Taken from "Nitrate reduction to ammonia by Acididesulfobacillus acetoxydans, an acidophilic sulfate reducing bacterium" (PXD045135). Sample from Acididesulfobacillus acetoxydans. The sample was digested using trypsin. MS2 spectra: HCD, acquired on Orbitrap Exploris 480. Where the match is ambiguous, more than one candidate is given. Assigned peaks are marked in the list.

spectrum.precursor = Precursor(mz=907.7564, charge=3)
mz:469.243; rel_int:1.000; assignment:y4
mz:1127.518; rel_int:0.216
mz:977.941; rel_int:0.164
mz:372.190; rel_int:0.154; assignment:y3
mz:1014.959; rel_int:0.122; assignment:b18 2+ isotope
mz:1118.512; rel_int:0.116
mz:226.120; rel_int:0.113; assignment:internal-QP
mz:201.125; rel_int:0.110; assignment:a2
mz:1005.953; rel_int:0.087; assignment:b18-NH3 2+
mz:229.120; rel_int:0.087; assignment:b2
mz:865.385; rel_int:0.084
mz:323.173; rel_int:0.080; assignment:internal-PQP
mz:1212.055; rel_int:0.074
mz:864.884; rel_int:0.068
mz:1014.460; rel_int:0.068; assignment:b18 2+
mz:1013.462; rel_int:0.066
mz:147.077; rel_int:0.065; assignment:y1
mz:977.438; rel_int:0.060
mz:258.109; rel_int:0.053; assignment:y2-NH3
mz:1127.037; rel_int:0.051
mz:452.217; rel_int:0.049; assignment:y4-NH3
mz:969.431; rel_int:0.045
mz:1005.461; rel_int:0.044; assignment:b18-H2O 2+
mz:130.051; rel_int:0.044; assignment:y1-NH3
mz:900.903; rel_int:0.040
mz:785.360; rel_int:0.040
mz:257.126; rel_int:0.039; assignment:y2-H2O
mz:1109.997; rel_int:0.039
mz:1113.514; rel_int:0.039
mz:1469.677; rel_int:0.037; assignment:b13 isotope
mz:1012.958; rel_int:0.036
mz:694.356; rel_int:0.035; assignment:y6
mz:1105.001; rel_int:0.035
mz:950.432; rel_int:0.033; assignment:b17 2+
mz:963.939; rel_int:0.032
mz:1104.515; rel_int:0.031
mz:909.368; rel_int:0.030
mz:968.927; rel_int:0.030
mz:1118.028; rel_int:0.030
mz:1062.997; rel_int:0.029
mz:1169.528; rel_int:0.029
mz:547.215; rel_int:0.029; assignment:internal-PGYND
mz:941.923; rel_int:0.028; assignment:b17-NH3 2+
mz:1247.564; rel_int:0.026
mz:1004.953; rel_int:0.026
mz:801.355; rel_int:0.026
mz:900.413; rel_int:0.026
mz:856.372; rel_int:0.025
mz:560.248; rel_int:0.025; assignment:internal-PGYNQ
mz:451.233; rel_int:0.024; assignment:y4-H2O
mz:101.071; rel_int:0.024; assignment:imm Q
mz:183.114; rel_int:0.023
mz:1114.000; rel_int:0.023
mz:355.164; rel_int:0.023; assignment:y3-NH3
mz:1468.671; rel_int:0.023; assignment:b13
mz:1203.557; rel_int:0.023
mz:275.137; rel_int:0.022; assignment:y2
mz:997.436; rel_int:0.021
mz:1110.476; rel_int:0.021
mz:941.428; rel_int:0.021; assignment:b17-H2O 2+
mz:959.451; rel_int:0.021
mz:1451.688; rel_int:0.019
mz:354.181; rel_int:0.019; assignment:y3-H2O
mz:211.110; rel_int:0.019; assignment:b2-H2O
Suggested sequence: EVAPGYNDHTRNNPGYNQPQPPQQ (0.90)
Calculated monoisotopic mass: 2720.2328 Da
Precursor error: +5.4 ppm
Intensity explained: 60%
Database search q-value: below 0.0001
Measured neutral mass: 2720.247 Da